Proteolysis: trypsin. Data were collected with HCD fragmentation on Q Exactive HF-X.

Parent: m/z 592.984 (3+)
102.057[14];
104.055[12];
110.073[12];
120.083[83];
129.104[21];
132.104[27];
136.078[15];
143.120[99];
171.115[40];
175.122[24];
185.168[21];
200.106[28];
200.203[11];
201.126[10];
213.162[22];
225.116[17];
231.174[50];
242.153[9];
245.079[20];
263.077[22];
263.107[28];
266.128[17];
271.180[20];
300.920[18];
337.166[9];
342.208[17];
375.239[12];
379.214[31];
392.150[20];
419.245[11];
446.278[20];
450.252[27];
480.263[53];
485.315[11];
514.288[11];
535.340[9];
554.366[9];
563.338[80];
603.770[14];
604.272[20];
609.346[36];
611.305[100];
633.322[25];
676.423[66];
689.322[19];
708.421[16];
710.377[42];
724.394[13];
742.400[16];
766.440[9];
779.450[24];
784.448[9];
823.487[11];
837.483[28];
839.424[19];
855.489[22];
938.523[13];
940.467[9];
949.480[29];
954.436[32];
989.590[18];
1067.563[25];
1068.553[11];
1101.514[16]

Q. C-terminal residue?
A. R, that is, arginine.

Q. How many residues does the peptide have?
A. 15 residues in total.

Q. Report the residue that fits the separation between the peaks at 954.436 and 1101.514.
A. Difference 147.078, in line with phenylalanine (F) (residue mass 147.068).

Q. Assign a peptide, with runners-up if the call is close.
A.
1. HQALLIFDEVMTGFR - firm

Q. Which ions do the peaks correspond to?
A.
ion	m/z
imm E	102.057
imm M	104.055
imm H	110.073
imm F	120.083
y1	175.122
int QA	200.106
int DE	245.079
int FD	263.107
b2	266.128
b3	337.166
y3	379.214
int FDE	392.150
b4	450.252
y4	480.263
a5	535.340
b5	563.338
y5	611.305
b6	676.423
y6	710.377
b7	823.487
y7	839.424
b8	938.523
y8	954.436
b9	1067.563
y9	1101.514

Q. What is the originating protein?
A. Glutamate-1-semialdehyde 2,1-aminomutase (hemL, A0A1D2KDS5, Brochothrix thermosphacta), residues 235 to 249.

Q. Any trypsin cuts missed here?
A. None.

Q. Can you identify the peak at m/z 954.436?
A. The ion observed at m/z 954.436 is y8. It represents the last 8 residues (DEVMTGFR), charge 1+.